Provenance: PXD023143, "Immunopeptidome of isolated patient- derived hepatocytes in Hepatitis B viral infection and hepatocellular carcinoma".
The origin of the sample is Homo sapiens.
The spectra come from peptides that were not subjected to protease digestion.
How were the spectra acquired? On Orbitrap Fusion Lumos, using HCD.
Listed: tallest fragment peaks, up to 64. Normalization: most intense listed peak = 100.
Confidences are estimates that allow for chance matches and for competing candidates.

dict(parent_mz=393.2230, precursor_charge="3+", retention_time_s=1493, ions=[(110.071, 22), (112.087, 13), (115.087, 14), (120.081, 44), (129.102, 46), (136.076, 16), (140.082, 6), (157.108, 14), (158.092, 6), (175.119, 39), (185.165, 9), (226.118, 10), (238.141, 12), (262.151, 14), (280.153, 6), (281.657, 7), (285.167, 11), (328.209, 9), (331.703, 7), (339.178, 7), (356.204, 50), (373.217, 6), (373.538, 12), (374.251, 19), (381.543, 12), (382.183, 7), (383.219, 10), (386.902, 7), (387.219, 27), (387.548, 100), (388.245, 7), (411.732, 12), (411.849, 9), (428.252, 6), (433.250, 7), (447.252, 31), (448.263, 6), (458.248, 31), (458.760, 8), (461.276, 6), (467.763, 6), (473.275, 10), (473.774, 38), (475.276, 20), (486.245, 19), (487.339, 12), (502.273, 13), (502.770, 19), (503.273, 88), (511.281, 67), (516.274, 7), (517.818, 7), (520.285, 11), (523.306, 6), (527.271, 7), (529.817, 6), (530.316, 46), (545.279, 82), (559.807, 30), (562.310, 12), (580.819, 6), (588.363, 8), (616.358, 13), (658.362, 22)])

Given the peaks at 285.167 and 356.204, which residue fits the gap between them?
Delta = 71.037; match: alanine (A) (residue mass 71.037).

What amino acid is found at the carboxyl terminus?
Arginine (R).

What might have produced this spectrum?
RQAFLSGRSR 99%

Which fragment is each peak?
112.087 [R-NH3 immonium] | 120.081 [F immonium] | 157.108 [y1-H2O] | 158.092 [y1-NH3] | 175.119 [y1] | 238.141 [y4++] | 262.151 [y2] | 281.657 [y5++] | 285.167 [b2] | 328.209 [a3] | 339.178 [b3-NH3] | 356.204 [b3] | 387.219 [prec-H2O+++] | 387.548 [prec-NH3+++] | 411.732 [y7++] | 447.252 [y8++] | 458.248 [y4-NH3] | 458.760 [b8++] | 475.276 [y4] | 486.245 [b4-NH3] | 502.273 [b9++] | 502.770 [y9-NH3++] | 503.273 [b4] | 511.281 [y9++] | 545.279 [y5-NH3] | 562.310 [y5] | 588.363 [a5] | 616.358 [b5] | 658.362 [y6-NH3]

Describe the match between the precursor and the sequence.
The calculated m/z comes out at 393.2231, for an error of -0.4 ppm.

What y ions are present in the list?
y1, y2, y4, y5, y7, y8 and y9.